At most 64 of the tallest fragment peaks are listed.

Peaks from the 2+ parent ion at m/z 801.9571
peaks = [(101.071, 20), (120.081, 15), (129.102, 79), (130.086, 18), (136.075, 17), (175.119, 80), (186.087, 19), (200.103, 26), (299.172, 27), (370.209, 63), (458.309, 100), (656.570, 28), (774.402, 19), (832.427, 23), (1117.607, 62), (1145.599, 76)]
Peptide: (+57.02)-AAVAVPNRPPDAVLR
Reliability: 35%
Annotation: a1 101.071, y1 175.119, b2 200.103, b3 299.172, b4 370.209, y4 458.309, y10-17 1117.607, b11 1145.599

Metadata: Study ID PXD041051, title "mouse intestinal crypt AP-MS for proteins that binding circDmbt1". Organism(s): Mus musculus. The protein sample was treated with trypsin for digestion. Instrument used: Q Exactive. Fragmentation used: HCD.